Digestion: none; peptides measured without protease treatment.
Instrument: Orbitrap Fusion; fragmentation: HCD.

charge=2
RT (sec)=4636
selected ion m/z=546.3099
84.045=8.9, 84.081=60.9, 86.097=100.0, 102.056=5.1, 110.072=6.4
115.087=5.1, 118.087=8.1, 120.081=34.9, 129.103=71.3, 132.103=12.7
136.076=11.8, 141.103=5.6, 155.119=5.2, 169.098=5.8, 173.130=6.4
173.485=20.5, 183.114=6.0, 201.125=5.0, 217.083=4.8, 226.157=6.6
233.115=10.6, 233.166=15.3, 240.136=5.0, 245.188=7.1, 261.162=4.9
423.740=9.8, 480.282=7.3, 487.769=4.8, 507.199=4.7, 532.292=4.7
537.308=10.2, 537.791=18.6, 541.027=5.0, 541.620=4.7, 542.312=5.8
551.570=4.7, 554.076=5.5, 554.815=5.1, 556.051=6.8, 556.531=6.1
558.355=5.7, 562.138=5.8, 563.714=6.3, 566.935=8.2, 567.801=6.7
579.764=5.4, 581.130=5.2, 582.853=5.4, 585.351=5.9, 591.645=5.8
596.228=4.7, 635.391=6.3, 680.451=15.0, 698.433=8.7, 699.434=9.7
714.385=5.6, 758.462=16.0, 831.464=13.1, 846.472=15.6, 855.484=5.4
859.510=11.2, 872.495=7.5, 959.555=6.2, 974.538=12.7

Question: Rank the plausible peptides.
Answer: {"FIDRILTDV": "confident, 98%"}

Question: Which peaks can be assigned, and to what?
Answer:
| m/z | ion |
|---|---|
| 118.087 | y1 |
| 233.115 | y2 |
| 831.464 | y7 |
| 261.162 | b2 |
| 532.292 | b4 |
| 758.462 | b6 |
| 859.510 | b7 |
| 974.538 | b8 |
| 487.769 | b8^2+ |
| 233.166 | a2 |
| 537.308 | parent-H2O^2+ |
| 86.097 | L/I immonium |
| 120.081 | F immonium |